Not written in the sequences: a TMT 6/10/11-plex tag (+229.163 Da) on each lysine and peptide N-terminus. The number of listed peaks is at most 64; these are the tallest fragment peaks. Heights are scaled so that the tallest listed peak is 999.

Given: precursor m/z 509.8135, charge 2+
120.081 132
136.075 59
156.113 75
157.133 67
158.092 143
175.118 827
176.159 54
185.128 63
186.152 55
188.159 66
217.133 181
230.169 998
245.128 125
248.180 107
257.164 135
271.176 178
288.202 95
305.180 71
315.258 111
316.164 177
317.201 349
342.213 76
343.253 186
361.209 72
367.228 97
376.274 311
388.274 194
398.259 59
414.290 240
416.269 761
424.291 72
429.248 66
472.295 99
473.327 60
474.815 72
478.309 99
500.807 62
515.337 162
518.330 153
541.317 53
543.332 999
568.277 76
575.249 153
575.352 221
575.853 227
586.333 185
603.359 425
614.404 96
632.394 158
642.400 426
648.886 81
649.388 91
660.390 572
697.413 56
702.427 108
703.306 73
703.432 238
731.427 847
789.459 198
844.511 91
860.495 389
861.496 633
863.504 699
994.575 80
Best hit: SVPFAIR
Confidence: 98%
Modified residues: only the fixed ones
Elemental formula: C45[13C]4H80N11[15N]O11
Theoretical neutral mass: 1017.6174 Da
Share of listed intensity explained: 48%
Bond coverage: 5 of 6
Protein: SAM50-like protein CG7639 (CG7639, Q9V784)
Organism: Drosophila melanogaster
Measured neutral mass: 1017.612 Da
Fragment assignments:
mz,ion
175.118,y1
288.202,y2
603.359,y5
702.427,y6
317.201,b1
416.269,b2
660.390,b4
731.427,b5
844.511,b6
158.092,y1-NH3
271.176,y2-NH3
342.213,y3-NH3
586.333,y5-NH3
398.259,b2-H2O
388.274,a2
632.394,a4
703.432,a5
500.807,p-H2O++
316.164,int. PFA
429.248,int. PFAI
120.081,imm F
230.169,whole tag

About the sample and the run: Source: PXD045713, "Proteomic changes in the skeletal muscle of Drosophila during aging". Organism of origin: Drosophila melanogaster. The sample: run type: fraction series; strain: w1118; material: thorax (skeletal muscle), male; mixed conditions: age 1 week and 8 weeks; fraction: 4. Proteins were cut into peptides with trypsin. Spectra from Orbitrap Fusion, fragmentation method HCD.